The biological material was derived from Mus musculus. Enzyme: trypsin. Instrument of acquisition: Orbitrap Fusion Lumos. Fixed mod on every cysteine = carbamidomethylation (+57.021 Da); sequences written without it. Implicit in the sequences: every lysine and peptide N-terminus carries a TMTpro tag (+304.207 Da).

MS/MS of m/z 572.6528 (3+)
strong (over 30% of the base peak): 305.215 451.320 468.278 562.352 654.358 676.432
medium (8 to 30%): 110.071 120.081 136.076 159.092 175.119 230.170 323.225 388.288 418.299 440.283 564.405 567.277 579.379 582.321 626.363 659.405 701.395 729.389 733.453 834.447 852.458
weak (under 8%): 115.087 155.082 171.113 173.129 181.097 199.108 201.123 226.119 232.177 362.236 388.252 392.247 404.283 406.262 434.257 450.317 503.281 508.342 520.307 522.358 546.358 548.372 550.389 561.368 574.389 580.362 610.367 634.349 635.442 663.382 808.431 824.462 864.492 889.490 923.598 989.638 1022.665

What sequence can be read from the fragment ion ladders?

Charge 3+ and m/z 572.6528 put the neutral mass of the precursor at 1714.937 Da.

The y-ion series, read from the C-terminus, with a start of 19.018 (water plus a proton):
y1 451.320: +432.302 = K(+304.21)
y2 579.379: +128.059 = Q
y3 676.432: +97.053 = P
y4 733.453: +57.021 = G
y5 864.492: +131.039 = M
Gap from the last y ion to MH+: 851.45 = a gap that this step does not resolve

b ions read from the N-terminal end; the starting point is a proton (1.007):
b1 468.278: +467.271 = Y with the terminal +304.21
b2 654.358: +186.080 = W
b4 852.458: +198.100 = a gap consistent with P + T

What the steps support is YW[198.100 Da]MGPQK; they leave the rest open.

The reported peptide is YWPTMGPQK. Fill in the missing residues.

198.100 Da is PT, whose residues add up to 198.100.
Peptide mass: 1714.936 Da (calculated).

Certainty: firm, 99%
Fragment annotation:
136.076	imm Y
155.082	GP internal
159.092	imm W
171.113	PT-CO internal
181.097	PT-H2O internal
199.108	PT internal
226.119	PQ internal
305.215	tag ion
440.283	a1
451.320	y1
468.278	b1
561.368	y2-H2O
562.352	y2-NH3
579.379	y2
626.363	a2
654.358	b2
659.405	y3-NH3
676.432	y3
733.453	y4
824.462	a4
834.447	b4-H2O
852.458	b4
864.492	y5